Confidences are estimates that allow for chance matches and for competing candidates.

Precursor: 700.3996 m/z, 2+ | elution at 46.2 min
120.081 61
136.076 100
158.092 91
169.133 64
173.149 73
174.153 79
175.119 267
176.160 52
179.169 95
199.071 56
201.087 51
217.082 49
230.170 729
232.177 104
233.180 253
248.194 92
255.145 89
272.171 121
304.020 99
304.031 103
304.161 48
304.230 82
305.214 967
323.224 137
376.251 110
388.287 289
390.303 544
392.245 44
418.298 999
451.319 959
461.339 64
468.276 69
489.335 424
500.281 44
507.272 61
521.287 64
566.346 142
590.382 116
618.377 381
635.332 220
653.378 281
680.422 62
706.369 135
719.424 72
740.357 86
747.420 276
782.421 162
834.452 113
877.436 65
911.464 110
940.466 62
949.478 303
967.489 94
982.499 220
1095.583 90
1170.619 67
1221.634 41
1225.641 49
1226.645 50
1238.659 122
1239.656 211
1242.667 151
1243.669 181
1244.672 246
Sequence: [TMTpro]-LAEESDK[TMTpro]
Estimated confidence: 99%
Lower-ranked matches: none close
Chemical formula: C48[13C]14H104N10[15N]4O21
Mass error: -0.4 ppm
Intensity explained: 54%
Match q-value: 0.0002
Order not shown by the fragments: none
Marked peaks: 199.071 (int. ES-H2O) | 201.087 (int. AE) | 217.082 (int. ES) | 305.214 (tag ion) | 390.303 (a1) | 418.298 (b1) | 451.319 (y1) | 461.339 (a2) | 489.335 (b2) | 566.346 (y2) | 590.382 (a3) | 618.377 (b3) | 653.378 (y3) | 719.424 (a4) | 747.420 (b4) | 782.421 (y4) | 834.452 (b5) | 911.464 (y5) | 949.478 (b6) | 982.499 (y6)

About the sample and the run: Species of origin: Rattus norvegicus. Recorded for this sample: strain: Wistar (RjHan:WI), male; material: liver; fraction: 2. Proteins were digested with trypsin. Measured on Q Exactive HF (HCD).